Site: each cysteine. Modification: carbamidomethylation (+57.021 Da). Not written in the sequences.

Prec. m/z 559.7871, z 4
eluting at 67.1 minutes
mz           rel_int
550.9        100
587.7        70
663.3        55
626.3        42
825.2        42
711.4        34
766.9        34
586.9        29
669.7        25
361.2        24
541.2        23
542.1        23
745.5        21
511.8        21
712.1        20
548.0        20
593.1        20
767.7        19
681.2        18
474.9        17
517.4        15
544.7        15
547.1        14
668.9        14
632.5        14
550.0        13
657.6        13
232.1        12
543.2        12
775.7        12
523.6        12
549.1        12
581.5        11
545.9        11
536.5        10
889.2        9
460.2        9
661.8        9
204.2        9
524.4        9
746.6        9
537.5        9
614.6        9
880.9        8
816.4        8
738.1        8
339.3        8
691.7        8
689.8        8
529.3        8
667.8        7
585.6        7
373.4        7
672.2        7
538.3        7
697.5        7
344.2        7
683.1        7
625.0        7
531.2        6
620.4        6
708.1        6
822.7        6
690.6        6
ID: CAEVQVQGPHGQSIIDHLNK(+6) 0.99
Molecular formula: C88[13C]6H152N30O31S | Calculated mass: 2235.1162 Da | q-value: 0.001 | Source protein: Translation machinery-associated protein 64 (TMA64, Q04600) | Neutral mass: 2235.119 Da | Stretches of unproven order: C1-A2, P9-S13, H17-K20
Labelled peaks:
204.2 → a2
232.1 → b2
361.2 → b3
373.4 → y6++
460.2 → b4
474.9 → y13+++
517.4 → y4
626.3 → y17+++
632.5 → y5
683.1 → y12++
689.8 → b13++
711.4 → y13++
745.5 → y6
775.7 → y14++
825.2 → y15++
889.2 → y16++

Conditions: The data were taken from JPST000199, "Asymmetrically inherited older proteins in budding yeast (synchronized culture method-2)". The sample comes from Saccharomyces cerevisiae. For digestion, trypsin was used. The mass spectrometer used for acquisition was LTQ Orbitrap. Fragment masses are of low resolution, good to about 0.5 m/z.